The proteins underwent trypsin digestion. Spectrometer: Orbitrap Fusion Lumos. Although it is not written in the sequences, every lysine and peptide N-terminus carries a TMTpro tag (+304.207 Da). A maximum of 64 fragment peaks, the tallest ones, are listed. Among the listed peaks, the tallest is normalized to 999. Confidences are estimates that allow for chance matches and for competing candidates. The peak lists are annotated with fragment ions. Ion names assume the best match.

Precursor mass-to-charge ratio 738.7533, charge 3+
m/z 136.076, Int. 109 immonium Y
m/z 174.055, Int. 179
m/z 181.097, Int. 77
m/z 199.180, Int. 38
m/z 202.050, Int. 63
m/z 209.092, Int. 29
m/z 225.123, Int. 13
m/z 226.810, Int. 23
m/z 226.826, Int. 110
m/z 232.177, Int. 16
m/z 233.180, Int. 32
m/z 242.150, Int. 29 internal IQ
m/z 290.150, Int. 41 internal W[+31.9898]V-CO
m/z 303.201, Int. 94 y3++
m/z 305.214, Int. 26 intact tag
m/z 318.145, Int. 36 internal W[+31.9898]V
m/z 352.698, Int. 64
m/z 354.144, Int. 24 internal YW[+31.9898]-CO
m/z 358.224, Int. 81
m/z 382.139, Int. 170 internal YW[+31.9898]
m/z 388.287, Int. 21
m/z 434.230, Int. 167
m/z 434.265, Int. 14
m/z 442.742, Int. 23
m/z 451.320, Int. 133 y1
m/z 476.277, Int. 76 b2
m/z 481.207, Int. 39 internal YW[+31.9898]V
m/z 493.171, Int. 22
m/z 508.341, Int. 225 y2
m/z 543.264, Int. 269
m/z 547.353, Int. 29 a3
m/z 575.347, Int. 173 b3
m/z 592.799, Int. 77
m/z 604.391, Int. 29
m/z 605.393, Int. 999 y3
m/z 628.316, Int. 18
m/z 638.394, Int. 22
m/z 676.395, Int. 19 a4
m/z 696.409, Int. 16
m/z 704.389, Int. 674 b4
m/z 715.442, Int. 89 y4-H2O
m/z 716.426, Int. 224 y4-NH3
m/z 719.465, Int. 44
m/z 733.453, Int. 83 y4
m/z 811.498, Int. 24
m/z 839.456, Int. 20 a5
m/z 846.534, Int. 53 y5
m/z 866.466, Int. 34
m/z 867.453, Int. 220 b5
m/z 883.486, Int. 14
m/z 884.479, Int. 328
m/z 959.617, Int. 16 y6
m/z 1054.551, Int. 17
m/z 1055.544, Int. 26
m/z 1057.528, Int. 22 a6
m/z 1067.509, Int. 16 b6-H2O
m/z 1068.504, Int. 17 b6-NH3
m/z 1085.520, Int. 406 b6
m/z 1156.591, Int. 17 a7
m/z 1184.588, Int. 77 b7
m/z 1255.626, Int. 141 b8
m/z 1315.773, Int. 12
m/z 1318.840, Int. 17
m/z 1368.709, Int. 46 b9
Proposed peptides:
1. GNVEYW[+31.9898]VALIQPGK, probable, 90%
Modified residues: dioxidation on W6
Molecular formula: C90[13C]14H162N20[15N]4O28
Theoretical neutral mass: 2213.2341 Da
Share of listed intensity explained: 69%
Cleavages seen: 12 of 13
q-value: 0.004
Observed mass: 2213.238 Da
Stretches of unproven order: G1-N2